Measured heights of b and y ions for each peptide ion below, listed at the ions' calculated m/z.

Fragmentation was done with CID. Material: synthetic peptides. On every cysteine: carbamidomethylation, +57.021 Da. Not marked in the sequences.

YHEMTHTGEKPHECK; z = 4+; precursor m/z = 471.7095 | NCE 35
[147.113, 19] [y1] [218.597, 2] [y3++] [267.111, 19] [b6+++] [281.110, 3] [b4++] [287.126, 20] [y4++] [301.130, 999] [b2] [307.143, 255] [y2] [309.817, 5] [y7+++] [319.801, 1] [b8+++] [331.634, 1] [b5++]
[335.652, 158] [y5++] [362.506, 29] [y9+++] [362.815, 49] [b9+++] [400.163, 256] [b6++] [408.193, 168] [y10+++] [430.172, 211] [b3] [436.186, 204] [y3] [437.864, 42] [b11+++] [441.875, 105] [y11+++] [450.687, 260] [b7++]
[464.221, 93] [y7++] [483.551, 35] [b12+++] [485.555, 104] [y12+++] [492.732, 311] [y8++] [526.565, 289] [b13+++] [528.570, 906] [y13+++] [543.256, 838] [y9++] [543.719, 838] [b9++] [561.213, 145] [b4] [574.256, 741] [y14+++]
[579.908, 320] [b14+++] [607.767, 47] [b10++] [611.785, 61] [y10++] [656.293, 14] [b11++] [662.260, 157] [b5] [662.309, 157] [y11++] [670.298, 108] [y5] [724.822, 8] [b12++] [727.829, 44] [y12++] [792.351, 11] [y13++]
[798.393, 36] [y6] [799.319, 31] [b6] [900.367, 2] [b7] [957.388, 4] [b8] [984.457, 5] [y8] [1086.431, 6] [b9]

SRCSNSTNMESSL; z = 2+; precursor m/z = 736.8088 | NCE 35
[219.134, 76] [y2] [244.140, 56] [b2] [306.166, 179] [y3] [397.167, 17] [b7++] [404.171, 47] [b3] [435.209, 215] [y4] [454.188, 23] [b8++] [491.203, 111] [b4] [519.708, 249] [b9++] [566.249, 393] [y5]
[584.229, 211] [b10++] [605.246, 549] [b5] [627.746, 761] [b11++] [671.262, 797] [b12++] [680.292, 365] [y6] [692.278, 367] [b6] [693.293, 183] [y12++] [781.340, 154] [y7] [793.326, 383] [b7] [868.372, 199] [y8]
[907.369, 532] [b8] [982.415, 59] [y9] [1038.409, 764] [b9] [1069.447, 67] [y10] [1167.452, 999] [b10] [1229.477, 144] [y11] [1254.484, 267] [b11] [1341.516, 10] [b12]

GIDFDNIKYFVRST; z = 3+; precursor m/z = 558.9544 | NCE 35
[171.113, 17] [b2] [182.103, 1] [y3++] [207.098, 1] [y2] [286.140, 15] [b3] [305.171, 3] [y5++] [363.199, 5] [y3] [386.703, 5] [y6++] [433.208, 3] [b4] [450.751, 8] [y7++] [452.232, 3] [b8++]
[462.267, 19] [y4] [507.293, 2] [y8++] [533.764, 5] [b9++] [548.235, 3] [b5] [564.314, 1] [y9++] [607.298, 9] [b10++] [609.336, 10] [y5] [621.828, 33] [y10++] [656.832, 3] [b11++] [662.278, 1] [b6]
[695.362, 60] [y11++] [734.883, 2] [b12++] [752.875, 999] [y12++] [772.399, 12] [y6] [775.362, 5] [b7] [778.399, 4] [b13++] [900.494, 1] [y7] [903.457, 3] [b8] [1066.520, 2] [b9] [1213.589, 1] [b10]

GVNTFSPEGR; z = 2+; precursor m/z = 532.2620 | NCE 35
[157.097, 10] [b2] [175.119, 3] [y1] [232.140, 30] [y2] [271.140, 46] [b3] [273.138, 4] [y5++] [346.672, 2] [y6++] [361.183, 8] [y3] [372.188, 147] [b4] [397.196, 2] [y7++] [454.217, 308] [y8++]
[458.236, 311] [y4] [503.751, 16] [y9++] [519.256, 390] [b5] [545.268, 999] [y5] [606.288, 144] [b6] [692.336, 345] [y6] [703.341, 4] [b7] [793.384, 108] [y7] [832.384, 15] [b8] [889.405, 15] [b9]
[907.427, 73] [y8]

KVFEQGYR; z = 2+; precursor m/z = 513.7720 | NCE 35
[175.119, 31] [y1] [228.171, 52] [b2] [262.135, 1] [y4++] [338.182, 16] [y2] [345.184, 2] [b6++] [375.239, 23] [b3] [395.204, 99] [y3] [400.190, 14] [y6++] [426.716, 4] [b7++] [449.725, 26] [y7++]
[504.282, 218] [b4] [523.262, 190] [y4] [632.340, 15] [b5] [652.305, 161] [y5] [689.362, 10] [b6] [799.373, 999] [y6] [852.425, 35] [b7] [898.442, 520] [y7]

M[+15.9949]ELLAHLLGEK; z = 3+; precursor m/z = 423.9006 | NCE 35
[147.113, 61] [y1] [167.092, 30] [y3++] [223.634, 3] [y4++] [276.155, 12] [y2] [277.085, 132] [b2] [280.176, 51] [y5++] [333.177, 191] [y3] [348.706, 219] [y6++] [356.178, 253] [b6++] [384.224, 758] [y7++]
[390.169, 219] [b3] [412.720, 556] [b7++] [440.766, 688] [y8++] [446.261, 281] [y4] [469.262, 32] [b8++] [497.308, 999] [y9++] [497.773, 651] [b9++] [503.253, 39] [b4] [559.345, 300] [y5] [561.830, 250] [y10++]
[562.294, 224] [b10++] [574.291, 40] [b5] [696.404, 46] [y6] [711.349, 42] [b6] [767.441, 60] [y7] [824.433, 17] [b7] [880.525, 8] [y8] [937.518, 13] [b8] [993.609, 1] [y9] [994.539, 7] [b9]